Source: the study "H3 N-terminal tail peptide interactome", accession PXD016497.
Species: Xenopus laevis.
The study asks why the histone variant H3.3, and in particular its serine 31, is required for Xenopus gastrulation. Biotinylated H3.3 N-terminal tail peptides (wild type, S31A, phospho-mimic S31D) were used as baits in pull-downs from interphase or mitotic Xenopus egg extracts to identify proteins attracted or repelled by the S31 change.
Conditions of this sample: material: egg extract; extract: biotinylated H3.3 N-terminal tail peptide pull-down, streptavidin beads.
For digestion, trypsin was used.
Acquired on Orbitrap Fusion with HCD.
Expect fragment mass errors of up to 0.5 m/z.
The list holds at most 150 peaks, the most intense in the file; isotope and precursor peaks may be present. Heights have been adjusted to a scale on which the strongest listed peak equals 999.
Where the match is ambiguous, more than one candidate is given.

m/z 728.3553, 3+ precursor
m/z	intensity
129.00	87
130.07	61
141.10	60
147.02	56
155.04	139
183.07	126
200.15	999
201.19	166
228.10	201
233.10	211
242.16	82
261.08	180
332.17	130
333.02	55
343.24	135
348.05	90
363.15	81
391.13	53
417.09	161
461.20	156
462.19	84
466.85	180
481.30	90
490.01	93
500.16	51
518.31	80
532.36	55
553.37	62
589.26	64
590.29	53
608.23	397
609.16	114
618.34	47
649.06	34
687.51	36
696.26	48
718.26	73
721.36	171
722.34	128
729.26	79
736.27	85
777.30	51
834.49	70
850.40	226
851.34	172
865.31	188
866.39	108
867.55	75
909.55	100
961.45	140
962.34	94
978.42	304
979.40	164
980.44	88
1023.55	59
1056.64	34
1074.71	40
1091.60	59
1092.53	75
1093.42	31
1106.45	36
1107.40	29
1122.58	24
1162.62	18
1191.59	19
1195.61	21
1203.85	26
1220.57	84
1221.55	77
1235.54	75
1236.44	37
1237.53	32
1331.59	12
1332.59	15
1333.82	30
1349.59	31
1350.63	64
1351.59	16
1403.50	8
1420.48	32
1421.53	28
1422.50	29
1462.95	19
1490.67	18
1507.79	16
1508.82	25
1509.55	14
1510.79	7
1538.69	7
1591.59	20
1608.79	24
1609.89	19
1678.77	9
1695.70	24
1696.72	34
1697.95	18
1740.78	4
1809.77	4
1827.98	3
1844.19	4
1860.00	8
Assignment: NIPYSTSAEELQEIFENAK - firm, 99%
PTMs: none | Monoisotopic mass: 2182.0430 Da | Mass error: +0.5 ppm | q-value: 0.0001 | Residues whose order the peaks leave open: N1-I2, P3-Y4, S7-A8, N17-A18
Ions assigned: a2+ or y2-H2O+ (200.15) | y5+ (608.23) | y8+ (978.42) | y7+ (850.40) | b2+ (228.10) | y6+ (721.36) | y8+ 13C (979.40) | y4+ (461.20) | y8-NH3+ (961.45) | y3+ (332.17) | y5+ 13C (609.16) | y8-NH3+ 13C (962.34) | y8++ (490.01) | y1-H2O+ (129.00) | y10+ (1220.57) | y10+ 13C (1221.55) | b10+ (1092.53) | b8+ (834.49) | y9+ (1091.60) | y1+ (147.02) | y11+ (1349.59) | b10+ 13C (1093.42) | y15+ (1695.70) | y14+ (1608.79) | y14+ 13C (1609.89) | y13+ (1507.79)